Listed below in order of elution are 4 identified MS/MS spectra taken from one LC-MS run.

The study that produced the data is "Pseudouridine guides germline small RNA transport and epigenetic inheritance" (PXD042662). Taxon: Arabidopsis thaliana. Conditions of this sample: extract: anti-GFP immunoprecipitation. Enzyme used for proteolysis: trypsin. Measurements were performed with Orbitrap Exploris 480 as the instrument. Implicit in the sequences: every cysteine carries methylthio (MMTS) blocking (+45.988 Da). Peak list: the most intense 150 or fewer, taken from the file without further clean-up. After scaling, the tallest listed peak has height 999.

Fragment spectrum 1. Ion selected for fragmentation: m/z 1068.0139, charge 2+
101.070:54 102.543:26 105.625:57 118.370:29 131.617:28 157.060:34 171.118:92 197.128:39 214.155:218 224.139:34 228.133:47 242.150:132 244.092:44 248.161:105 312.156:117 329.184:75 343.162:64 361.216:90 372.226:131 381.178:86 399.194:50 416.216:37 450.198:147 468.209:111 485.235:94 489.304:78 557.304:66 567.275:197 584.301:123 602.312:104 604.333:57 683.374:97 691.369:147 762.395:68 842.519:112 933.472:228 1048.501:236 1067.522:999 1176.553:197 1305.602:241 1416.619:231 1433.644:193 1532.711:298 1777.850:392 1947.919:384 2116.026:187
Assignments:
248.161  y2
489.304  y4
604.333  y5
691.369  y6
762.395  y7
933.472  y9
1176.553  y11
1305.602  y12
1433.644  y13
1532.711  y14
242.150  b2
329.184  b3
416.216  b4
602.312  b6
1416.619  y13-NH3
224.139  b2-H2O
312.156  b3-NH3
399.194  b4-NH3
485.235  b5-H2O
584.301  b6-H2O
683.374  b7-H2O
101.070  a1
214.155  a2
1067.522  precursor++
228.133  int VQ
244.092  int EN
Top hit: QLSSSVVQEENGNASDQITK picked at isotope +1 99%

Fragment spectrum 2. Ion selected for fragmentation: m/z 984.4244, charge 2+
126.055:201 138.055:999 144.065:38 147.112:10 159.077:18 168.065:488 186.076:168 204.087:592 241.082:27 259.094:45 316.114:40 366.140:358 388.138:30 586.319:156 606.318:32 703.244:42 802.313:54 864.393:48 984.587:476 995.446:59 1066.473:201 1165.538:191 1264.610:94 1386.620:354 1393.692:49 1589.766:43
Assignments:
147.112  y1
606.318  y5
864.393  y7
995.446  y8
1066.473  y9
1165.538  y10
1264.610  y11
316.114  b3
703.244  b6
802.313  b7
159.077  a2
Top hit: GEEEEEVVAMEEDKSEK picked at isotope +1 90%

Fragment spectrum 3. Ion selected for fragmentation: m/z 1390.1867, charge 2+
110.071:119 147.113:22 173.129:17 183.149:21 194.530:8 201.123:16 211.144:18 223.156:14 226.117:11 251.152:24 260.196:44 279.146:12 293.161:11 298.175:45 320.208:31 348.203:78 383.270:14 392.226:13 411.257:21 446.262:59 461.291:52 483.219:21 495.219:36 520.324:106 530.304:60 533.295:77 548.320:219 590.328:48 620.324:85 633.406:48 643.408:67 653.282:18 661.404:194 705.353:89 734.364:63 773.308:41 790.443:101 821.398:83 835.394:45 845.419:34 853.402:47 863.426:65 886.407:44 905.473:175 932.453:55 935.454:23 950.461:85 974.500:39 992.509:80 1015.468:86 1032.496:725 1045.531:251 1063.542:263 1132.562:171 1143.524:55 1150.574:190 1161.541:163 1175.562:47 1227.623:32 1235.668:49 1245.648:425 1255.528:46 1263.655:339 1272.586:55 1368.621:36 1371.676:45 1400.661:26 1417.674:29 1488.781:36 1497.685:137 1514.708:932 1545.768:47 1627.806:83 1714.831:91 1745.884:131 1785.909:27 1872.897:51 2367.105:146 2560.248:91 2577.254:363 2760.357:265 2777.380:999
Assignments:
147.113  y1
260.196  y2
446.262  y4
533.295  y5
620.324  y6
734.364  y7
821.398  y8
935.454  y9
1032.496  y10
1161.541  y11
1417.674  y13
1514.708  y14
1627.806  y15
1714.831  y16
1872.897  y18
2367.105  y22
2577.254  y24
201.123  b2
298.175  b3
411.257  b4
548.320  b5
661.404  b6
790.443  b7
905.473  b8
992.509  b9
1063.542  b10
1150.574  b11
1263.655  b12
1488.781  b14
1745.884  b16
1015.468  y10-NH3
1143.524  y11-H2O
1272.586  y12-NH3
1497.685  y14-NH3
1175.562  y22-NH3++
2560.248  y24-NH3
530.304  b5-H2O
974.500  b9-H2O
1045.531  b10-H2O
1132.562  b11-H2O
1245.648  b12-H2O
173.129  a2
520.324  a5
633.406  a6
1235.668  a12
183.149  int LP-CO
211.144  int LP
223.156  int LH-CO
226.117  int PQ
251.152  int LH
348.203  int PLH
461.291  int LPLH
483.219  int PQQE
495.219  int HIED
590.328  int PLHIE
705.353  int PLHIED
110.071  immonium H
Top hit: SLPLHIEDSASLPQQEPNSNSSGEIK picked at isotope +2 99%

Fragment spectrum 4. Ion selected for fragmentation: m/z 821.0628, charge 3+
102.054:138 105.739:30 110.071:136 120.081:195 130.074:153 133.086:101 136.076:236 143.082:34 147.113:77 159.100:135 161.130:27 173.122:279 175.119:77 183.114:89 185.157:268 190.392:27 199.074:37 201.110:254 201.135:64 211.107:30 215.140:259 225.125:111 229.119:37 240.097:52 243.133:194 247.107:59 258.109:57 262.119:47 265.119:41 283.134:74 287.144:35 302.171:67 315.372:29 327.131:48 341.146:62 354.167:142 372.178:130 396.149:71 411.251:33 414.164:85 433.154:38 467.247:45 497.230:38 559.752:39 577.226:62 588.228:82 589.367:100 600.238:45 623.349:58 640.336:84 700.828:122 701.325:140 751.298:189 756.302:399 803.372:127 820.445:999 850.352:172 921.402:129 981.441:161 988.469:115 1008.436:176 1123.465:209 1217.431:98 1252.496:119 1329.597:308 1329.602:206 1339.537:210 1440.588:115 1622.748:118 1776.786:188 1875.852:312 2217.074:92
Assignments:
175.119  y1
411.251  y3
981.441  y7
559.752  y8++
1329.597  y10
700.828  y11++
1776.786  y14
1875.852  y15
2217.074  y18
243.133  b2
372.178  b3
225.125  b2-H2O
354.167  b3-H2O
467.247  b4-H2O
102.054  a1
215.140  a2
756.302  int PNHYED
110.071  immonium H
120.081  immonium F
136.076  immonium Y
701.325  y11++ isotope
Top hit: ELELVVNFDAPNHYEDYVHR picked at isotope +2 98%